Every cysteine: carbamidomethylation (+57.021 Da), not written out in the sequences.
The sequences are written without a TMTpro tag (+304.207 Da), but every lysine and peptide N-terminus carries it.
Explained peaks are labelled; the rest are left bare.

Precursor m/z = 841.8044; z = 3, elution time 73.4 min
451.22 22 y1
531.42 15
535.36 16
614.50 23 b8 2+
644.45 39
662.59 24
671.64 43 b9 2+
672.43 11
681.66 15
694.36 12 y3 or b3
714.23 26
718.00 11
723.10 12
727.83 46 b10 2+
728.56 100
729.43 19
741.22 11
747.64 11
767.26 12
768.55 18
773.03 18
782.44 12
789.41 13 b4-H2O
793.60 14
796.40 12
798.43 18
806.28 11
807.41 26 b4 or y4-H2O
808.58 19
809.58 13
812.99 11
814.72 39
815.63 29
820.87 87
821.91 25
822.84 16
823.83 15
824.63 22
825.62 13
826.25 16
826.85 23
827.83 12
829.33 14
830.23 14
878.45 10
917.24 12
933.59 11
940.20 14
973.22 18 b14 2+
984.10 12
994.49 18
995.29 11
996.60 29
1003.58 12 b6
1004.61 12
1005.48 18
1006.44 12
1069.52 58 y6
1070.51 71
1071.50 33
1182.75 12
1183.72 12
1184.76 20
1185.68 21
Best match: YLILPVHSNIPM[+15.9949]MDQK, probability 70% / YLILPVHSNIPMM[+15.9949]DQK, probability 25%
These differ only in where the modification sits.
Protein match: ATP-dependent RNA helicase DHX30 (DHX30, Q7L2E3)
Protein positions: 699-714
Taxon: Homo sapiens
Neutral mass: 2522.391 Da

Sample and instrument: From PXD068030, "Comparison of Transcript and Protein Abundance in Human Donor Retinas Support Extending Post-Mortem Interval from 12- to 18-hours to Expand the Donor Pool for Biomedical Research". Organism(s): Homo sapiens. The sample: material: retina (macular punch inferior to fovea); mixed in multiplex: post-mortem interval 12 h and 18 h, 7 donors; fraction: high pH fraction 35% acetonitrile. The digest was prepared with trypsin. Instrument = Orbitrap Eclipse; fragmentation = CID. Fragment tolerance: 0.5 m/z.